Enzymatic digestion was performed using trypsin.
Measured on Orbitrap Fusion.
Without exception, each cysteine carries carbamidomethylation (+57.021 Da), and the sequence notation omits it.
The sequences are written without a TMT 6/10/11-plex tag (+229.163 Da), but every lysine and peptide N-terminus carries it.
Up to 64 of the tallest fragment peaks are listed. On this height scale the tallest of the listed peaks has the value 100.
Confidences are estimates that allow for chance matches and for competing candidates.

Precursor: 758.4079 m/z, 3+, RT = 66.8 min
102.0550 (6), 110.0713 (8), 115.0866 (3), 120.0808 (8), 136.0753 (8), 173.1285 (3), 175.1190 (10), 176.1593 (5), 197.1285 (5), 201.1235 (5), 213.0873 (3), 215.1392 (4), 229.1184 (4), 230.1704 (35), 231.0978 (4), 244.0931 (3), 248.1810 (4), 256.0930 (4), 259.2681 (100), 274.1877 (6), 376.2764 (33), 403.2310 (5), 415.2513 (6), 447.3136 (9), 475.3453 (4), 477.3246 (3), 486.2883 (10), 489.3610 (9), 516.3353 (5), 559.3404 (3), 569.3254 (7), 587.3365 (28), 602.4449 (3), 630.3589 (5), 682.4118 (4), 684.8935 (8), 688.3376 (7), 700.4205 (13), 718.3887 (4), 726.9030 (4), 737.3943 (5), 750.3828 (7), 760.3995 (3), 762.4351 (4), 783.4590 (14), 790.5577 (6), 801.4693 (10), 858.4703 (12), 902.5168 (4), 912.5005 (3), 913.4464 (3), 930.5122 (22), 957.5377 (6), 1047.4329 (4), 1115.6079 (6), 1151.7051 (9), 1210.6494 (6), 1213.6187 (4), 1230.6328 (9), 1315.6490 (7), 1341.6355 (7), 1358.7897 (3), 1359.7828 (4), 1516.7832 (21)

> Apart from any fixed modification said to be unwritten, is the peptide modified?
No modifications to list.

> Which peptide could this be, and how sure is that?
GQATITEIDGTVVEINEVR [confident]

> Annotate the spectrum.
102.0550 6 imm. E
110.0713 8 ?
115.0866 3 ?
120.0808 8 ?
136.0753 8 ?
173.1285 3 ?
175.1190 10 y1
176.1593 5 ?
197.1285 5 ?
201.1235 5 ?
213.0873 3 ?
215.1392 4 ?
229.1184 4 ?
230.1704 35 tag ion
231.0978 4 ?
244.0931 3 ?
248.1810 4 ?
256.0930 4 ?
259.2681 100 ?
274.1877 6 y2
376.2764 33 ?
403.2310 5 y3
415.2513 6 b2
447.3136 9 ?
475.3453 4 ?
477.3246 3 ?
486.2883 10 b3
489.3610 9 ?
516.3353 5 ?
559.3404 3 a4
569.3254 7 b4-H2O
587.3365 28 b4
602.4449 3 ?
630.3589 5 y5
682.4118 4 b5-H2O
684.8935 8 ?
688.3376 7 ?
700.4205 13 b5
718.3887 4 ?
726.9030 4 ?
737.3943 5 ?
750.3828 7 ?
760.3995 3 ?
762.4351 4 ?
783.4590 14 b6-H2O
790.5577 6 ?
801.4693 10 b6
858.4703 12 y7
902.5168 4 a7
912.5005 3 b7-H2O
913.4464 3 ?
930.5122 22 b7
957.5377 6 y8
1047.4329 4 ?
1115.6079 6 y10
1151.7051 9 ?
1210.6494 6 ?
1213.6187 4 y11-NH3
1230.6328 9 y11
1315.6490 7 ?
1341.6355 7 ?
1358.7897 3 ?
1359.7828 4 ?
1516.7832 21 ?

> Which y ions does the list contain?
y1, y2, y3, y5, y7, y8, y10 and y11.

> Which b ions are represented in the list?
b2, b3, b4, b5, b6 and b7.

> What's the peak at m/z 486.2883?
At m/z 486.2883: b3, corresponding to the first 3 residues (GQA), charge 1+.

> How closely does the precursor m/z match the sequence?
Compared with the calculated m/z (758.4111), the error amounts to -4.2 ppm.